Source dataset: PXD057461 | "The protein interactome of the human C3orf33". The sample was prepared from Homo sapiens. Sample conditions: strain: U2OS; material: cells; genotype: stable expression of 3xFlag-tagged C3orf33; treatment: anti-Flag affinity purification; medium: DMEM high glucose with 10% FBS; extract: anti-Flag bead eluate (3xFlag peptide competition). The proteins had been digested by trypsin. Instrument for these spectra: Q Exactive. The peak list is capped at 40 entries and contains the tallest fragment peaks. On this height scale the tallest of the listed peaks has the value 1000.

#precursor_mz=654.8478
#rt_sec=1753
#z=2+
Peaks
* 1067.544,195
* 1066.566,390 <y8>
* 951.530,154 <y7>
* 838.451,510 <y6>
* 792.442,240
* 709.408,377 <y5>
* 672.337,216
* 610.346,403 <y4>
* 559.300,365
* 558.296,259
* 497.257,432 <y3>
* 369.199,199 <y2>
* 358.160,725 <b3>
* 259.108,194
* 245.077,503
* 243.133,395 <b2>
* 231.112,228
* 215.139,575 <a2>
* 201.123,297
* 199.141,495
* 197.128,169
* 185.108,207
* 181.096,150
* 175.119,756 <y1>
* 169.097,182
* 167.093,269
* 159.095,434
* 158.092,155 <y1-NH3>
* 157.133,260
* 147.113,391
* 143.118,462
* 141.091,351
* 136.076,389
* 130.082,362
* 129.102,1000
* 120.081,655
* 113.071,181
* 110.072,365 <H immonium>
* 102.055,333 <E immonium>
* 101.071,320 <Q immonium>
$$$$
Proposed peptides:
  LEDLEVIQH(+57.02)R	highly likely
Elemental formula: C56H93N17O19; Error: -1.8 ppm; Explained intensity: 42%; Cleavages seen: 8 of 9; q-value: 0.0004; Neutral mass: 1307.681 Da; Order taken from the database: L1-E2